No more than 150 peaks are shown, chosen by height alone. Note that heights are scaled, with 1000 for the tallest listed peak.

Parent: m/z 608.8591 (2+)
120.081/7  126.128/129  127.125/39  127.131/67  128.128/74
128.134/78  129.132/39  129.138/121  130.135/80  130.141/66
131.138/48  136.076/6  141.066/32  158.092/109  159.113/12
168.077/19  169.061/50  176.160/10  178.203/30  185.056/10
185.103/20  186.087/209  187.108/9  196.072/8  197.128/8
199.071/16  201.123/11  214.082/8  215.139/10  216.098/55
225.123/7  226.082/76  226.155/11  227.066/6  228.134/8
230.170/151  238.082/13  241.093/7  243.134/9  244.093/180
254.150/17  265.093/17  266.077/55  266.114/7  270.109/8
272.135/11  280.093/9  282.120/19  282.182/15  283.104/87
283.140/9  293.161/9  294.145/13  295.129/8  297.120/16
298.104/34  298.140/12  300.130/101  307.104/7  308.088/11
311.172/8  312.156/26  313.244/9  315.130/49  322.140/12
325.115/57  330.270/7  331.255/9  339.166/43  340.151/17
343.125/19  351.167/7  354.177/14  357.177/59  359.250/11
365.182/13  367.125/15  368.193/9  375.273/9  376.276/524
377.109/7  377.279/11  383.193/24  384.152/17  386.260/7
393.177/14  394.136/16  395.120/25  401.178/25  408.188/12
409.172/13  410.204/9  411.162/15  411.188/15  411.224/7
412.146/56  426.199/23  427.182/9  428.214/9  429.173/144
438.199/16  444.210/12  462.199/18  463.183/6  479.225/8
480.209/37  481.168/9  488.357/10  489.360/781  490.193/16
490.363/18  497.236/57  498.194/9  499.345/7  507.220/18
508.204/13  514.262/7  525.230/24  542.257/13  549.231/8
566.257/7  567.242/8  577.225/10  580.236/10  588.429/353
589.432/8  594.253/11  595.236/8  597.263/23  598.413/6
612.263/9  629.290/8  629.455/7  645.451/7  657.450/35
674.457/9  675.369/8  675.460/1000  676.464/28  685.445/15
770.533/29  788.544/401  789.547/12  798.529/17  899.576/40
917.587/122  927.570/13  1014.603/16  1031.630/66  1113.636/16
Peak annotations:
376.276 y1+
489.360 y2+
588.429 y3+
675.460 y4+
788.544 y5+
917.587 y6+
1031.630 y7+
186.087 b2+
300.130 b3+
429.173 b4+
542.257 b5+
629.290 b6+
359.250 y1-NH3+
657.450 y4-H2O+
770.533 y5-H2O+
386.260 y5-NH3++
899.576 y6-H2O+
1014.603 y7-NH3+
168.077 b2-H2O+
169.061 b2-NH3+
282.120 b3-H2O+
283.104 b3-NH3+
411.162 b4-H2O+
412.146 b4-NH3+
525.230 b5-NH3+
612.263 b6-NH3+
158.092 a2+
272.135 a3+
401.178 a4+
514.262 a5+
159.113 SV-CO internal
187.108 SV internal
201.123 LS internal
215.139 EL-CO internal
216.098 NE-CO internal
225.123 EL-H2O internal
226.082 NE-H2O internal
243.134 EL internal
244.093 NE internal
297.120 ANE-H2O internal
315.130 ANE internal
339.166 NEL-H2O internal
357.177 NEL internal
428.214 ANEL internal
444.210 NELS internal
230.170 cleaved tag
126.128 tag reporter
127.125 tag reporter
127.131 tag reporter
128.128 tag reporter
128.134 tag reporter
129.132 tag reporter
129.138 tag reporter
130.135 tag reporter
130.141 tag reporter
131.138 tag reporter
377.279 y1+ isotope
490.363 y2+ isotope
589.432 y3+ isotope
676.464 y4+ isotope
789.547 y5+ isotope
Sequence: NANELSVLK[TMT6plex]
Match confidence: high
Could also be: n/a
Precursor error: +0.9 ppm
Matched intensity: 82%
Source protein: Epidermal growth factor receptor kinase substrate 8-like protein 2 (Eps8l2, Q99K30)
Taxon: Mus musculus
Stretches of unproven order: N1-A2

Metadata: Sample from Mus musculus. Proteolytic enzyme: trypsin. Acquired on Orbitrap Fusion Lumos with HCD.